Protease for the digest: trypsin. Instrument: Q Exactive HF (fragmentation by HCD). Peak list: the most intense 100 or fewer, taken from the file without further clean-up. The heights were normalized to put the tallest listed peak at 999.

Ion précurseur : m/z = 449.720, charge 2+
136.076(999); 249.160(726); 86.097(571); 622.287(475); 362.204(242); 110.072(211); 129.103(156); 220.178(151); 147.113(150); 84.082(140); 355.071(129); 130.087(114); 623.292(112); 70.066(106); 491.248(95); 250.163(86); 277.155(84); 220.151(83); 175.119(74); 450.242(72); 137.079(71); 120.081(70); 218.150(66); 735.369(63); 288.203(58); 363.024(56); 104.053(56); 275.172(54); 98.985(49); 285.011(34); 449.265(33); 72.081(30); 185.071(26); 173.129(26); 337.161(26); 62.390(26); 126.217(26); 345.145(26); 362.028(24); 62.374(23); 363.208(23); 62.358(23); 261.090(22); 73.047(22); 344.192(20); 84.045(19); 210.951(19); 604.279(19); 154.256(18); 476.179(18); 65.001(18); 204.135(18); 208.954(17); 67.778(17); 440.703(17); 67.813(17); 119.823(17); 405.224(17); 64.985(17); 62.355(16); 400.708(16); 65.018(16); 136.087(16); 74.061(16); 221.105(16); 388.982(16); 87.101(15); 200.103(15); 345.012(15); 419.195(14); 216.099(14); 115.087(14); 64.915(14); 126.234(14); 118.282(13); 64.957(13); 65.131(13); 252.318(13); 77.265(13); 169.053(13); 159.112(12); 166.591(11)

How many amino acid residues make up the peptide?
Number of residues: 8.

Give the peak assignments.
147.113 (y1 +K); 218.150 (y2 +A); 275.172 (y3 +G); 362.204 (y4 +S); 491.248 (y5 +E); 622.287 (y6 +M); 735.369 (y7 +I); 277.155 (b2 +YI); 129.103 (y1-H2O); 130.087 (y1-NH3); 344.192 (y4-H2O); 604.279 (y6-H2O); 249.160 (a2); 216.099 (internal-SGA); 261.090 (internal-ME); 84.045 (Imm-E-H2O); 84.082 (Imm-K-NH3); 86.097 (Imm-L/I); 104.053 (Imm-M); 136.076 (Imm-Y); 87.101 (Imm-L/I isotope); 137.079 (Imm-Y isotope); 250.163 (a2 isotope); 363.208 (y4 isotope); 623.292 (y6 isotope)

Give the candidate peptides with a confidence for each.
YIMESGAK
Posterior probability: 99%